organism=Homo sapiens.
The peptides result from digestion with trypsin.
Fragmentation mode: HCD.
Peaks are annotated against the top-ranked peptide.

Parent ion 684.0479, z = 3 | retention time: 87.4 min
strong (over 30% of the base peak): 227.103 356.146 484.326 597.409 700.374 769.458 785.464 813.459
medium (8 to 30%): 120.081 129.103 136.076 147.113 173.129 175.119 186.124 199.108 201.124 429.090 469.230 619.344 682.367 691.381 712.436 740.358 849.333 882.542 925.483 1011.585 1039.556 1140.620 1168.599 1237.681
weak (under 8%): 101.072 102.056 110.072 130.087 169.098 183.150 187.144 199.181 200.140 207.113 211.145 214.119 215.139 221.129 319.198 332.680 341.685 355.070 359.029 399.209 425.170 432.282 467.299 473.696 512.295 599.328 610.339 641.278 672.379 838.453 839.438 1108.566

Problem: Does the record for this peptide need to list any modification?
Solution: None to report.

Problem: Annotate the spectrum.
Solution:
y1	175.119
y4	484.326
y5	597.409
y6	712.436
y7	769.458
y8	882.542
y9	1011.585
y10	1140.620
y11	1237.681
y11^2+	619.344
b3	399.209
b4	512.295
b5	599.328
b6	700.374
b7	813.459
b9	1039.556
b10	1168.599
y4-NH3	467.299
y11-H2O^2+	610.339
b6-H2O	682.367
b6-H2O^2+	341.685
a6	672.379
a7	785.464
int(LS-CO)	173.129
int(LP-CO)	183.150
int(TL-CO)	187.144
int(PE-CO)	199.108
int(LS)	201.124
int(LP)	211.145
int(TL)	215.139
int(PE)	227.103
int(PEE)	356.146
int(LPEE)	469.230
int(PEELGD)	641.278
Imm-Q	101.072
Imm-E	102.056

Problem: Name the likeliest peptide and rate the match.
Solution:
* RNQLSTLPEELGDLPLVR (0.99)

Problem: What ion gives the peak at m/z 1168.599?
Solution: m/z 1168.599 is due to b10, that is, the first 10 residues (RNQLSTLPEE), charge 1+.